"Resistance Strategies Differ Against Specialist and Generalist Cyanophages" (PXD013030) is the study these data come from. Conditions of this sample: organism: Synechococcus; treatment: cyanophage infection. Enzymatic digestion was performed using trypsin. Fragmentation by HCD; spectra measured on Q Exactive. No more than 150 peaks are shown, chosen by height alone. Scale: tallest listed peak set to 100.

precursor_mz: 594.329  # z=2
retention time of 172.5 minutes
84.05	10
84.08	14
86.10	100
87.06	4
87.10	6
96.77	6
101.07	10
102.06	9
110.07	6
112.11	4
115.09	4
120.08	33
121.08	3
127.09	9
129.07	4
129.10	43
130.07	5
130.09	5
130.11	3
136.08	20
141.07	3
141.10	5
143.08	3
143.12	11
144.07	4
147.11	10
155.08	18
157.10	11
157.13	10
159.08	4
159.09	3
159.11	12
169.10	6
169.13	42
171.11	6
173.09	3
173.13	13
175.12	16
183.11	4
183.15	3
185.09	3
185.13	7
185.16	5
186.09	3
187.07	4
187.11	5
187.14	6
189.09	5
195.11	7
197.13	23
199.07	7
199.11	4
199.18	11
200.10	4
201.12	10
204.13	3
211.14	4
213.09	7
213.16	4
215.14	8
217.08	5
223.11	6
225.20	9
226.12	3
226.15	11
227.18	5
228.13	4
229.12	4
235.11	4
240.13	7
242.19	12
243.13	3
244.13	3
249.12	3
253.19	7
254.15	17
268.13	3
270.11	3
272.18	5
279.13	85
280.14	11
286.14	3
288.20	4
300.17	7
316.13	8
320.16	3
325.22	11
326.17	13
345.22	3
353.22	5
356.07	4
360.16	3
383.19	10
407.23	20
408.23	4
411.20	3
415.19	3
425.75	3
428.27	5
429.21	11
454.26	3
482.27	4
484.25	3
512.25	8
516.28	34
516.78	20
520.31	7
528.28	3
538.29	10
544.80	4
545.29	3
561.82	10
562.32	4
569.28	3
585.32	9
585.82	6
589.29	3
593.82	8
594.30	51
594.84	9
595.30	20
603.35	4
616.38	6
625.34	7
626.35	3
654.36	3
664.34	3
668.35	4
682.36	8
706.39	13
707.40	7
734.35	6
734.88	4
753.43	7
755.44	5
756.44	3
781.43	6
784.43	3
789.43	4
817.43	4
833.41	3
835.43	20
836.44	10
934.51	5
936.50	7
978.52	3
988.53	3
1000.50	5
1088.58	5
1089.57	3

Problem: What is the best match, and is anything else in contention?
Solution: VGPVEWLKPY - 99%

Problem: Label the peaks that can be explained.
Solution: 84.05 Imm-E-H2O; 84.08 Imm-K-NH3; 86.10 Imm-L/I; 87.10 Imm-L/I 13C; 102.06 Imm-E; 127.09 int(GP-CO); 129.10 a2; 130.11 a2 13C; 136.08 Imm-Y; 155.08 int(GP); 157.10 b2; 159.09 Imm-W; 169.13 int(PV-CO); 197.13 int(PV); 201.12 int(VE-CO); 226.15 a3; 229.12 int(VE); 242.19 int(LK); 254.15 b3; 272.18 int(WL-CO); 279.13 y2; 280.14 y2 13C; 300.17 int(WL); 316.13 int(EW); 325.22 a4; 326.17 int(PVE); 353.22 b4; 383.19 int(GPVE); 407.23 y3; 408.23 y3 13C; 411.20 int(EWL-H2O); 428.27 int(WLK); 429.21 int(EWL); 454.26 a5; 482.27 b5; 512.25 int(PVEW); 516.28 y8²⁺; 516.78 y8²⁺ 13C; 520.31 y4; 528.28 int(VEWL); 544.80 y9²⁺; 585.32 precursor-H2O²⁺; 585.82 precursor-H2O²⁺ 13C; 625.34 int(PVEWL); 668.35 b6; 706.39 y5; 707.40 y5 13C; 753.43 a7; 781.43 b7; 817.43 y6-H2O; 835.43 y6; 836.44 y6 13C; 934.51 y7; 1088.58 y9

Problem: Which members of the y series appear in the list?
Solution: y2, y3, y4, y5, y6, y7, y8 and y9.